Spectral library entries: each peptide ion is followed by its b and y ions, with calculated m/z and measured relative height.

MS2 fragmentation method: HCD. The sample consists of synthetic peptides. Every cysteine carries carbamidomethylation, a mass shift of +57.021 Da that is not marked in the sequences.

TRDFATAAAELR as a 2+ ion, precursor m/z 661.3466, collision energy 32
288.203 [999] y2;
1034.490 [779] b10;
175.119 [390] y1;
1064.537 [390] y10;
949.510 [250] y9;
731.405 [210] y7;
373.183 [190] b3;
802.442 [190] y8;
630.357 [160] y6;
905.448 [150] b9;
258.156 [120] b2;
834.410 [120] b8;
763.373 [110] b7;
1147.574 [110] b11;
559.320 [100] y5;
417.709 [80] b8++;
610.823 [80] y11++;
488.283 [40] y4;
453.227 [30] b9++;
591.289 [30] b5;
692.336 [30] b6;
417.246 [20] y3;
520.251 [20] b4

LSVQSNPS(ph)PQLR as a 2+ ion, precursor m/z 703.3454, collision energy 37
513.314 [999] y4;
201.123 [549] b2;
175.119 [430] y1;
777.365 [310] y6;
389.186 [220] y6++;
978.440 [190] y8;
288.203 [140] y2;
891.408 [90] y7

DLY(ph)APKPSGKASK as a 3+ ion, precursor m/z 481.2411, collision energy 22
607.302 [999] y11++;
229.118 [100] b2;
485.788 [100] y10++;
450.269 [40] y9++;
674.383 [40] y7;
337.695 [30] y7++;
472.148 [30] b3;
543.185 [10] b4

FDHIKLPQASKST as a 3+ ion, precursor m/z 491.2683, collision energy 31
359.690 [999] y7++;
120.066 [908] y1;
400.162 [696] b3;
718.373 [575] y7;
493.262 [484] y5;
754.425 [363] b6;
513.246 [333] b4;
605.351 [303] y11++;
207.098 [272] y2;
536.822 [272] y10++;
621.320 [272] y6;
377.716 [242] b6++;
633.354 [242] b11++;
263.103 [212] b2;
641.341 [212] b5;
480.280 [182] y9++;
662.865 [182] y12++;
422.225 [151] y4;
676.870 [151] b12++;
335.193 [121] y3;
490.272 [121] b8++;
831.457 [91] y8;
416.232 [61] y8++;
426.242 [61] b7++;
959.552 [61] y9

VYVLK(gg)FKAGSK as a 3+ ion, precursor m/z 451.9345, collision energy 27
546.332 [999] y9++;
627.864 [539] y10++;
496.798 [470] y8++;
263.139 [240] b2;
440.256 [170] y7++;
637.367 [150] y6;
879.505 [120] y7;
362.207 [70] b3;
992.589 [60] y8;
490.298 [40] y5;
291.166 [30] y3;
147.113 [20] y1;
234.145 [10] y2;
319.187 [10] y6++

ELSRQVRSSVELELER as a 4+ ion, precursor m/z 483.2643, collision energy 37
636.339 [999] b11++;
417.246 [649] y3;
546.288 [549] y4;
175.119 [410] y1;
571.817 [270] b10++;
304.162 [240] y2;
522.283 [210] b9++;
659.372 [190] y5;
563.308 [130] y14+++;
243.134 [120] b2;
692.881 [90] b12++;
757.402 [60] b13++;
209.126 [30] y3++;
435.251 [30] b7++;
505.270 [30] b13+++;
478.767 [20] b8++;
486.267 [20] b4;
788.415 [20] y6;
713.394 [10] b6

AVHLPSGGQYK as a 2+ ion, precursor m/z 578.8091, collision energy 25
736.362 [999] y7;
493.756 [599] y9++;
308.172 [509] b3;
421.256 [400] b4;
849.446 [230] y8;
986.505 [40] y9;
543.291 [30] y10++;
147.113 [20] y1;
310.176 [20] y2;
639.310 [20] y6;
847.442 [20] b9;
1010.505 [20] b10;
171.113 [10] b2;
552.278 [10] y5

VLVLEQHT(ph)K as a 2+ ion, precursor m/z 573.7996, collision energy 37
213.160 [999] b2;
835.371 [310] y6;
934.439 [250] y7;
147.113 [180] y1;
722.287 [140] y5;
312.228 [130] b3;
418.189 [100] y6++;
1047.523 [70] y8

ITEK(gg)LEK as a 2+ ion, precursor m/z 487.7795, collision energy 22
760.420 [999] y5;
861.468 [899] y6;
215.139 [460] b2;
431.237 [230] y6++;
828.446 [230] b6;
631.377 [170] y4;
147.113 [150] y1;
276.155 [110] y2;
699.404 [110] b5;
389.239 [70] y3;
586.320 [60] b4;
380.714 [40] y5++

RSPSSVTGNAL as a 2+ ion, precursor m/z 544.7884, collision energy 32
614.326 [999] b6;
479.241 [899] b10++;
886.438 [829] b9;
772.395 [559] b8;
715.373 [519] b7;
515.257 [320] b5;
957.475 [300] b10;
203.139 [220] y2;
132.102 [190] y1;
358.190 [180] b7++;
428.225 [80] b4;
244.140 [70] b2;
443.723 [60] b9++;
475.251 [50] y5;
307.666 [40] b6++;
317.182 [30] y3;
386.701 [20] b8++

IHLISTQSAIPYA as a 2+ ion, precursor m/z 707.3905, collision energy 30
350.171 [999] y3;
1064.610 [360] b10;
951.526 [280] b9;
253.118 [200] y2;
364.234 [110] b3;
477.318 [90] b4;
793.457 [60] b7;
880.489 [60] b8;
251.150 [50] b2;
463.255 [30] y4;
564.350 [30] b5;
440.748 [20] b8++;
665.398 [20] b6;
476.267 [10] b9++